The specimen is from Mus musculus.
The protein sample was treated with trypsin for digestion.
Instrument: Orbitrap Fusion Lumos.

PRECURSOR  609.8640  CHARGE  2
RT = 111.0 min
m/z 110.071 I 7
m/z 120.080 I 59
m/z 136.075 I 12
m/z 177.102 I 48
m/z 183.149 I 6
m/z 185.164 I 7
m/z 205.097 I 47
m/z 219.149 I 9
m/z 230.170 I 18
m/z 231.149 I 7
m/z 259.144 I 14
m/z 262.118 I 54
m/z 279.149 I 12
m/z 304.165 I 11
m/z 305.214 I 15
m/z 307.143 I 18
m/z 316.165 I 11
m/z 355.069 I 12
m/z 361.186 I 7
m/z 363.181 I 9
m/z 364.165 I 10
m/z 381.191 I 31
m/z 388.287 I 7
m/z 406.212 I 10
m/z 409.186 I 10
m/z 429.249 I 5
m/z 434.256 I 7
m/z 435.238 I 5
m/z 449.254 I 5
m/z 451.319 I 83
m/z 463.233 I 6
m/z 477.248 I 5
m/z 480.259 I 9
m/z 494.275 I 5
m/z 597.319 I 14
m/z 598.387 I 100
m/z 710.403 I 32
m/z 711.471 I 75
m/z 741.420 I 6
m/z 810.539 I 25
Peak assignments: y1 +K[+304.2071] at 451.32, y2 +F at 598.39, y3 +L at 711.47, y4 +V at 810.54, b2 +GF at 205.10, b3 +G at 262.12, b4 +F at 409.19, a2 at 177.10, a4 at 381.19, internal-GFV at 304.17, imm F at 120.08, tag ion at 305.21
What it could be:
1) GFGFVLFK[+304.2071] | 99%
Molecular formula: C56[13C]7H92N10[15N]2O12 | Precursor error: +0.1 ppm | Intensity explained: 67% | Measured neutral mass: 1217.713 Da | Order not fixed by the main ion series: G1-F2